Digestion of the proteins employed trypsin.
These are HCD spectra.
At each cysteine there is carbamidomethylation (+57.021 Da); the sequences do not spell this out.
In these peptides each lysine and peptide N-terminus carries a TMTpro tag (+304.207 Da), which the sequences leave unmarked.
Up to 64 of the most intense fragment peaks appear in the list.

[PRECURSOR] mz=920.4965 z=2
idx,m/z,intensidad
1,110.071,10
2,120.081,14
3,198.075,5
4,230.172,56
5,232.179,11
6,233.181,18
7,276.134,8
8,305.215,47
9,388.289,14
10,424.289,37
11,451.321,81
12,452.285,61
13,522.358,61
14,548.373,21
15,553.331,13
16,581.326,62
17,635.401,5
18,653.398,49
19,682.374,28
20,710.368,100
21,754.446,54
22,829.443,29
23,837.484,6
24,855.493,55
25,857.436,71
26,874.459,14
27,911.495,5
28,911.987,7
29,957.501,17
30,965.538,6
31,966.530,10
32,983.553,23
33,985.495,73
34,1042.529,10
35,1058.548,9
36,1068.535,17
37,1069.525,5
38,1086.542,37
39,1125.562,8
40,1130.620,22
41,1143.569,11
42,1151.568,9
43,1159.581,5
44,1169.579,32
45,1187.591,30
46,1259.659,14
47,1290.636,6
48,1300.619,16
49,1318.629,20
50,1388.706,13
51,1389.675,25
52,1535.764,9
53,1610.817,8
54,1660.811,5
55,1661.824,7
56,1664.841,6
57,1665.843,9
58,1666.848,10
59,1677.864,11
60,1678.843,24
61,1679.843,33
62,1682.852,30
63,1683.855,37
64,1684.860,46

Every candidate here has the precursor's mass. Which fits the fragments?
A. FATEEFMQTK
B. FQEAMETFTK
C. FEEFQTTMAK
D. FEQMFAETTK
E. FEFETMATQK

C

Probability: 0.99
Assigned peaks: 120.08 [Imm-F], 276.13 [internal FQ], 305.22 [intact tag], 424.29 [a_1], 451.32 [y_1], 452.29 [b_1], 522.36 [y_2], 553.33 [a_2], 581.33 [b_2], 653.40 [y_3], 682.37 [a_3], 710.37 [b_3], 754.45 [y_4], 829.44 [a_4], 837.48 [y_5-H2O], 855.49 [y_5], 857.44 [b_4], 911.50 [precursor-H2O++], 911.99 [precursor-NH3++], 957.50 [a_5], 965.54 [y_6-H2O], 966.53 [y_6-NH3], 983.55 [y_6], 985.50 [b_5], 1058.55 [a_6], 1068.54 [b_6-H2O], 1069.53 [b_6-NH3], 1086.54 [b_6], 1130.62 [y_7], 1169.58 [b_7-H2O], 1187.59 [b_7], 1259.66 [y_8], 1290.64 [a_8], 1300.62 [b_8-H2O], 1318.63 [b_8], 1388.71 [y_9], 1389.68 [b_9]